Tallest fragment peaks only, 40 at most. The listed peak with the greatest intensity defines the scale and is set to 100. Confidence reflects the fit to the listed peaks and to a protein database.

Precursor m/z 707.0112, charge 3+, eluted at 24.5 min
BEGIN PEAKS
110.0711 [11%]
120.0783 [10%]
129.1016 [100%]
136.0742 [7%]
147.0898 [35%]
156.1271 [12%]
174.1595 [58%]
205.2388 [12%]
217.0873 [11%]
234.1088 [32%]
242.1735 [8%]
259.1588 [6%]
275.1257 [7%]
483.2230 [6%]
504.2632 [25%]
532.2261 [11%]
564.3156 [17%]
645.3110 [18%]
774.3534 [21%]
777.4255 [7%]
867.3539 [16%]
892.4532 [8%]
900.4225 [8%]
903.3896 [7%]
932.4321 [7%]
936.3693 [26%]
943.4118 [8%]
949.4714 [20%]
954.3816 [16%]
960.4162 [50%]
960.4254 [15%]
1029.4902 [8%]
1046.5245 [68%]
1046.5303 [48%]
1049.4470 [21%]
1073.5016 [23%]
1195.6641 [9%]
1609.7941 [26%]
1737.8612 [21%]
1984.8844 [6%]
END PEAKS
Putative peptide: HHEQLEEGLPGDNVGFNVK
Confidence: 99%
Next best: n/a
Theoretical neutral mass: 2118.0130 Da
Error: -0.6 ppm
Matched intensity: 45%
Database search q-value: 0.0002
Neutral mass: 2118.012 Da
Order not shown by the fragments: E3-Q4, N13-V14, G15-K19
Peak identities:
immonium H: 110.07
y1-H2O: 129.10
b2: 275.13
internal PGDNV: 483.22
b4: 532.23
y5: 564.32
b5: 645.31
b6: 774.35
y7: 777.43
y8: 892.45
b7: 903.39
y9: 949.47
b8: 960.42
y10: 1046.52
b9: 1073.50

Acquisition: Protease for the digest: trypsin.